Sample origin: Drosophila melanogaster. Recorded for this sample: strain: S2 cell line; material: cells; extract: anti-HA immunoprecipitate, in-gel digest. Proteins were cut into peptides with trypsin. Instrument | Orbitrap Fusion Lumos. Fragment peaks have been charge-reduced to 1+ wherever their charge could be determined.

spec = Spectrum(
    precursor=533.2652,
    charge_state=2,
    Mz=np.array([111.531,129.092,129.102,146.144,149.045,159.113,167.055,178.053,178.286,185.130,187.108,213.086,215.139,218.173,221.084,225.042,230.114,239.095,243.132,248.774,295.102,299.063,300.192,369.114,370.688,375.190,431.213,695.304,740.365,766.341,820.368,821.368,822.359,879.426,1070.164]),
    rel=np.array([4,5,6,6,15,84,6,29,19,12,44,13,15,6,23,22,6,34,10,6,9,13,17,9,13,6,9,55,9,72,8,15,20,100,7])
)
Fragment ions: 695.304 y6, 766.341 y7 +A, 879.426 y8 +L, 187.108 b2 +SV, 300.192 b3 +L, 129.102 y1-H2O, 431.213 y4-NH3, 159.113 a2, 185.130 int(LA)
Peptide candidates:
- SVLASC[Carbamidomethyl]SVDK, very likely
Modified residues: carbamidomethylation on C6; Calculated monoisotopic mass: 1064.5172 Da; Mass error: -1.3 ppm; Matched intensity: 55%; Cleavages seen: 3 of 9; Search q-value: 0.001; Source protein: Glutamate-rich WD repeat-containing protein 1 (l(2)09851, Q8SYL1); Position in protein: 283-292; Organism: Drosophila melanogaster